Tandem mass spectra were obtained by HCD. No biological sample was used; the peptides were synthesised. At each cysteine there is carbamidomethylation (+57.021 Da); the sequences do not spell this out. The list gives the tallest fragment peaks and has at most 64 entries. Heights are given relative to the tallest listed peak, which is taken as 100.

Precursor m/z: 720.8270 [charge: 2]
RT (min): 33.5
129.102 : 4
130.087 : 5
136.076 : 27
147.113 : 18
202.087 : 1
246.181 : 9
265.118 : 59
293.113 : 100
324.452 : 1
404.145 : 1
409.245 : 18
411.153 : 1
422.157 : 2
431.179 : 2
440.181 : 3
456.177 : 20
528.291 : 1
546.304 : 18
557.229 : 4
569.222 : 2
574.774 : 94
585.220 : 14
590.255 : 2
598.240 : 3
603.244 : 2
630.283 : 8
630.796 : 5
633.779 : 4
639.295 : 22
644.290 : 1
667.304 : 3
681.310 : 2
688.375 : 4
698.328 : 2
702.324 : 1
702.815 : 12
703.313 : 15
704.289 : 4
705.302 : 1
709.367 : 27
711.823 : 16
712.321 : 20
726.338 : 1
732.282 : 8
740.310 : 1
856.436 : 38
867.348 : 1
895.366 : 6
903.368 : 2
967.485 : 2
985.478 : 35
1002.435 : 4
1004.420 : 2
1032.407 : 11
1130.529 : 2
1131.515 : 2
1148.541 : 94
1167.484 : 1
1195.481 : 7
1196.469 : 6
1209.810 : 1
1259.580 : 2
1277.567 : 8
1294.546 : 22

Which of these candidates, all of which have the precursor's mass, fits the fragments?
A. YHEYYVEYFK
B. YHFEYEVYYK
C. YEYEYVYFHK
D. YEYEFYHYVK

YEYEFYHYVK, choice D.

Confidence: firm
Labelled peaks:
129.102 y1-H2O
130.087 y1-NH3
136.076 imm(Y)
147.113 y1
246.181 y2
265.118 a2
293.113 b2
404.145 int EYE-H2O
409.245 y3
422.157 int EYE
440.181 int YEF
456.177 b3
528.291 y4-H2O
546.304 y4
569.222 int EYEF
574.774 y8(2+)
585.220 b4
598.240 b8(2+)
603.244 int YEFY
639.295 y9(2+)
704.289 a5
709.367 y5
711.823 precursor-H2O(2+)
712.321 precursor-H2O(2+) 13C
732.282 b5
856.436 y6
985.478 y7
1004.420 a7
1032.407 b7
1130.529 y8-H2O
1131.515 y8-NH3
1148.541 y8
1167.484 a8
1195.481 b8
1259.580 y9-H2O
1294.546 b9